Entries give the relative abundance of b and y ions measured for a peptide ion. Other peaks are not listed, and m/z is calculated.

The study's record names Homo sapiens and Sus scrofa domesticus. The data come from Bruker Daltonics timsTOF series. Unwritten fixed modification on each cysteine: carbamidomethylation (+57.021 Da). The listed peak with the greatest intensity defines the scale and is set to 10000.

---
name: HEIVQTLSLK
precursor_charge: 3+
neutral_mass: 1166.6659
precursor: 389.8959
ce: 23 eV
mz: [240.134,260.197,267.109,347.229,380.193,460.313,479.261,561.361,607.320,689.419,708.367,788.488]
intensity: [4746,2781,2542,5288,10000,1526,7256,8442,1492,1763,1831,1694]
annotation: ["b4^2+","y2","b2","y3","b3","y4","b4","y5","b5","y6","b6","y7"]

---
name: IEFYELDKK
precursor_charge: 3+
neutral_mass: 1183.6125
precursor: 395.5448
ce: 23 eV
mz: [390.235,471.750,503.319,536.271,553.266,632.361,795.425]
intensity: [5400,5200,3799,10000,5601,7998,10000]
annotation: ["y3","y7^2+","y4","y8^2+","b4","y5","y6"]

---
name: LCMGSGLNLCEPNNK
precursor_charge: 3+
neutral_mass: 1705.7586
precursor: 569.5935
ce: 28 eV
mz: [261.156,274.122,375.199,381.166,405.162,472.251,549.216,601.294,606.237,719.321,761.325,833.364,874.409,946.448]
intensity: [5146,3984,7754,4058,4927,5723,4783,10000,3623,5000,4927,2898,4709,4856]
annotation: ["y2","b2","y3","y6^2+","b3","y4","b5","y5","b6","b7","y6","b8","y7","b9"]

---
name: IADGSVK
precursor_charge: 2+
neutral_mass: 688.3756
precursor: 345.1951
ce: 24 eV
mz: [246.181,333.213,357.177,390.235,505.262,576.299]
intensity: [1818,1724,2037,5234,4607,10000]
annotation: ["y2","y3","b4","y4","y5","y6"]

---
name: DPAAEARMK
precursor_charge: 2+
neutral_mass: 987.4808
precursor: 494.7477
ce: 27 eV
mz: [213.087,284.124,484.204,705.371,776.408,873.461]
intensity: [2194,2700,2489,10000,8818,1646]
annotation: ["b2","b3","b5","y6","y7","y8"]

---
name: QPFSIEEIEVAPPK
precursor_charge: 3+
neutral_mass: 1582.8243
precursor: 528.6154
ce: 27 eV
mz: [244.166,341.218,412.255,460.219,511.324,573.303,606.330,640.366,702.346,753.451,831.388,882.493,944.472,1073.515]
intensity: [10000,5864,4827,9653,7412,4397,2156,4224,3362,5688,2844,3794,6812,4656]
annotation: ["y2","y3","y4","b4","y5","b5","y11^2+","y6","b6","y7","b7","y8","b8","b9"]

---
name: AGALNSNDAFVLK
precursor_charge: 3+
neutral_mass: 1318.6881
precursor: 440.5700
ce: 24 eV
mz: [260.197,313.187,359.265,427.230,506.334,514.262,577.371,692.398,743.332,806.441,814.369,893.473]
intensity: [10000,8184,8569,1169,9092,4675,5972,8701,4805,6621,7534,3506]
annotation: ["y2","b4","y3","b5","y4","b6","y5","y6","b8","y7","b9","y8"]

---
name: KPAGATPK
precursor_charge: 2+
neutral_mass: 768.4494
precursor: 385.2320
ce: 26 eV
mz: [226.155,244.166,297.192,345.213,416.250,473.272,526.298,544.309,623.351,641.362]
intensity: [2783,9434,5000,3181,3010,3467,7500,10000,4375,5854]
annotation: ["b2","y2","b3","y3","y4","y5","b6","y6","b7","y7"]

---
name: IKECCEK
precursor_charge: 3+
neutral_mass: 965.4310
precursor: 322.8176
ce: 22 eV
mz: [427.181,436.186,596.217,691.290,725.259]
intensity: [6523,7871,6240,3403,10000]
annotation: ["y6^2+","y3","y4","b5","y5"]

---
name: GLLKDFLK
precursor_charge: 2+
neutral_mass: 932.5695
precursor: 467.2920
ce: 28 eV
mz: [260.197,407.265,412.292,522.292,527.319,650.387,674.387,763.471,787.471]
intensity: [4285,3601,3086,1257,4570,10000,3772,4800,2400]
annotation: ["y2","y3","b4","y4","b5","y5","b6","y6","b7"]

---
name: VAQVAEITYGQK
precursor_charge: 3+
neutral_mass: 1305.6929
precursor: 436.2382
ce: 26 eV
mz: [171.113,275.171,299.171,332.193,398.240,455.237,495.256,596.304,598.320,709.388,711.404,1008.536]
intensity: [566,4717,3962,10000,4844,3584,2642,2515,3523,1949,2766,2452]
annotation: ["b2","y2","b3","y3","b4","y8^2+","y4","y5","b6","y6","b7","y9"]